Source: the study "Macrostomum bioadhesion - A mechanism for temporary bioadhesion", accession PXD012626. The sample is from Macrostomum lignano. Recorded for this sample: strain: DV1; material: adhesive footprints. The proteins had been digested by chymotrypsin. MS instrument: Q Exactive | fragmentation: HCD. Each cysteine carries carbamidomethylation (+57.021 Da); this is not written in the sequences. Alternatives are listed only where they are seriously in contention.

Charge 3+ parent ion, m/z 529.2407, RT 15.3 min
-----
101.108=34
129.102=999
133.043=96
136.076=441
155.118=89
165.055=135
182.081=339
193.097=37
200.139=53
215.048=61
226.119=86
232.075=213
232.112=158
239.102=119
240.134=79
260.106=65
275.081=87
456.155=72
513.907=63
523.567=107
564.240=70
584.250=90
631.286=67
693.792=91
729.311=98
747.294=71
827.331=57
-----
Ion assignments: a1 101.11, imm(C(cam)) 133.04, imm(Y) 136.08, y1 182.08, b2 200.14, internal-AC 232.08, internal-CV-CO 232.11, y2 239.10, internal-CV 260.11, internal-CGG 275.08, y4 456.16, parent-NH3+++ 523.57, y10++ 564.24, y5 584.25, b6 631.29, y12++ 693.79, y13++ 729.31, y7 827.33
Likeliest peptide: KACVGDKDQKCGGY - firm, 99%
Modified residues: only the fixed ones; Molecular formula: C64H104N20O23S2; Monoisotopic mass: 1584.7025 Da; Error: -1.4 ppm; Matched intensity: 58%; Residues whose order the peaks leave open: C3-V4, G5-D6, D8-Q9, C11-G12